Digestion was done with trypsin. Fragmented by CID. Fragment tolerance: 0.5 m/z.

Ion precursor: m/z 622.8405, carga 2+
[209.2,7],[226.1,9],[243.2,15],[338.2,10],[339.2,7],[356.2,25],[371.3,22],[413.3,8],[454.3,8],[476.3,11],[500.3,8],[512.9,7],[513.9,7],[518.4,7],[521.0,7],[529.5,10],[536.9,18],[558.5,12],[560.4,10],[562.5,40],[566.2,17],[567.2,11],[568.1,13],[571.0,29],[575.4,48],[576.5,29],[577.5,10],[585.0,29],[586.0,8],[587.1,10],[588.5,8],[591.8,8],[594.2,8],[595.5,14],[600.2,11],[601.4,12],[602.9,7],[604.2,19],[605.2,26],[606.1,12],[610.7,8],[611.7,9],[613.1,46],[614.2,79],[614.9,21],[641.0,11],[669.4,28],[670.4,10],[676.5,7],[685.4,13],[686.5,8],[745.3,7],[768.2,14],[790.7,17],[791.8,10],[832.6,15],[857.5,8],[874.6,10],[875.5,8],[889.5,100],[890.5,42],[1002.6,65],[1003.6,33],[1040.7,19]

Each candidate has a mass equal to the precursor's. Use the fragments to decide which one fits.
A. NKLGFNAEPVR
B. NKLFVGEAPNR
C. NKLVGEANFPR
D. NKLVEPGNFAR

A, NKLGFNAEPVR. Totals of matched b and y ions: 14 for A, 7 for B, 9 for C and 7 for D.

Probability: 99%
Peak annotations: 226.1: b2-17 | 243.2: b2 | 338.2: b3-18 | 356.2: b3 | 371.3: y3 | 413.3: b4 | 500.3: y4 | 560.4: b5 | 614.2: precursor-18^2+ | 685.4: y6 | 686.5: y6 13C | 745.3: b7 | 832.6: y7 | 857.5: b8-17 | 874.6: b8 | 889.5: y8 | 890.5: y8 13C | 1002.6: y9 | 1003.6: y9 13C